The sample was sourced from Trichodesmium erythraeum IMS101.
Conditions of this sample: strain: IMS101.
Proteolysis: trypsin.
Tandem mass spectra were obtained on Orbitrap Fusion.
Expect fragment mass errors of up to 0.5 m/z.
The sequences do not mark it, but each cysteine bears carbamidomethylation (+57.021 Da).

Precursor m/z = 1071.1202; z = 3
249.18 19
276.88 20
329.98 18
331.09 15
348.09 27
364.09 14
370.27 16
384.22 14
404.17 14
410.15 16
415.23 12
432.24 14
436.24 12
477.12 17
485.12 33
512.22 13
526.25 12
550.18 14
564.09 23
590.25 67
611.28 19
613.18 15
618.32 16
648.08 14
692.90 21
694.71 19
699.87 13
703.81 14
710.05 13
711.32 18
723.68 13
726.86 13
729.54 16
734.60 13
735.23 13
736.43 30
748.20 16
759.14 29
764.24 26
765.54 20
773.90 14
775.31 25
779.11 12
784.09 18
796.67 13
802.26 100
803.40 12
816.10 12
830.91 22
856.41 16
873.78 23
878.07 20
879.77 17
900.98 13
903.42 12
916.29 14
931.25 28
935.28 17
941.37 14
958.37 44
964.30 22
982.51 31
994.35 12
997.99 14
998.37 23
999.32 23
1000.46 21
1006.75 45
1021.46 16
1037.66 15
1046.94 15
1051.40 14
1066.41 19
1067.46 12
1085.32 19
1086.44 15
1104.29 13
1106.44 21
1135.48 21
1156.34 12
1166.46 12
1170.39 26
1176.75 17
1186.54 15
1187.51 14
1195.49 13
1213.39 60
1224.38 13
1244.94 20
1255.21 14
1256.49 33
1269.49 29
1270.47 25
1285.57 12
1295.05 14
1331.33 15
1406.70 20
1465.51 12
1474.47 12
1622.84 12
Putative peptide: IYAEM[+15.9949]VGYGM[+15.9949]TCDAYHMTSPVPDGEGATR, 0.55; IYAEM[+15.9949]VGYGMTCDAYHM[+15.9949]TSPVPDGEGATR, 0.30; IYAEMVGYGM[+15.9949]TCDAYHM[+15.9949]TSPVPDGEGATR, 0.05
These differ only in where the modification sits.
From protein: 3-oxoacyl-[acyl-carrier-protein] synthase 2 (Tery_0451, Q119B4); Residues: 257-285; Taxon: Trichodesmium erythraeum
Ion assignments, assuming the first: 404.17 = y4, 590.25 = y6, 802.26 = y8, 998.37 = y10, 1085.32 = y11, 1186.54 = y12, 982.51 = y18++, 1106.44 = y20++, 348.09 = b3, 477.12 = b4, 1244.94 = y23++ or b22-H2O++, 803.40 = y8 iso1, 1086.44 = y11 iso1, 1187.51 = y12 iso1